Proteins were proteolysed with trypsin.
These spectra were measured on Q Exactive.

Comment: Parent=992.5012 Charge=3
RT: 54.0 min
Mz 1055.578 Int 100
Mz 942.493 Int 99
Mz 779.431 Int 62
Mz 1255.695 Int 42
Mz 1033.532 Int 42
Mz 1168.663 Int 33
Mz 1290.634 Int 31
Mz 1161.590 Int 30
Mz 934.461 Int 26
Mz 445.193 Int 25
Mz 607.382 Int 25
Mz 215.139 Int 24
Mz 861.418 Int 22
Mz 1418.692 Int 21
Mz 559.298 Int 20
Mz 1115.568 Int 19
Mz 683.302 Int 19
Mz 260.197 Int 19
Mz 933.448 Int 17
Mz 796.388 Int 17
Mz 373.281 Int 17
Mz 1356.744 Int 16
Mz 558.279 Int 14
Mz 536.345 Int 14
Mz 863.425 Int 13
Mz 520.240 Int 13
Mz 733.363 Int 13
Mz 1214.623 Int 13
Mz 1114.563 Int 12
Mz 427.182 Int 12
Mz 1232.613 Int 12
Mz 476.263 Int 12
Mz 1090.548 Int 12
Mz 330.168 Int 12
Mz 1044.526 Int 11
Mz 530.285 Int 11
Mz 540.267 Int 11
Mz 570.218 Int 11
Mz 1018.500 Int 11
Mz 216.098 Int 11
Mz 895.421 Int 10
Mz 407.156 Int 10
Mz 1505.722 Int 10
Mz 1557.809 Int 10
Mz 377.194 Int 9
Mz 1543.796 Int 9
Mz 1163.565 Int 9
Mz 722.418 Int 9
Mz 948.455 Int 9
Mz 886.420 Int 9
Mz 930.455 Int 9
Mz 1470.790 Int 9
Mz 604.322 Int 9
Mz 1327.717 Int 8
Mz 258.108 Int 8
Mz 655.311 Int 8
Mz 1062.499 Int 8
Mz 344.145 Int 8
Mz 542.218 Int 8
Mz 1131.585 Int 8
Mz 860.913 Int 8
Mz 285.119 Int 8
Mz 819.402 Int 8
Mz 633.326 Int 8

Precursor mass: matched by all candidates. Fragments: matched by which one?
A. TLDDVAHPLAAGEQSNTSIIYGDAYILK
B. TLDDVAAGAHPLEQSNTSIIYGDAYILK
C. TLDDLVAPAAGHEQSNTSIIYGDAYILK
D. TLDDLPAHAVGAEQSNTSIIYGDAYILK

D
Looking at matched b and y ions, we get 22 for A, 21 for B, 22 for C and 25 for D.

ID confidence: 99%
Fragment matches: y_2+ at 260.197, y_3+ at 373.281, y_4+ at 536.345, y_5+ at 607.382, y_7+ at 779.431, y_8+ at 942.493, y_9+ at 1055.578, y_10+ at 1168.663, y_11+ at 1255.695, y_12+ at 1356.744, y_13+ at 1470.790, y_14+ at 1557.809, b_2+ at 215.139, b_3+ at 330.168, b_4+ at 445.193, b_5+ at 558.279, b_8+ at 863.425, b_9+ at 934.461, b_10+ at 1033.532, b_11+ at 1090.548, b_12+ at 1161.590, b_13+ at 1290.634, b_14+ at 1418.692, b_15+ at 1505.722, b_17++ at 860.913, b_4-H2O+ at 427.182, b_5-H2O+ at 540.267, b_18-H2O++ at 895.421, a_5+ at 530.285, internal QS at 216.098, internal EQ at 258.108, internal LDD at 344.145, internal PAHA at 377.194, internal YGDA at 407.156, internal PAHAV at 476.263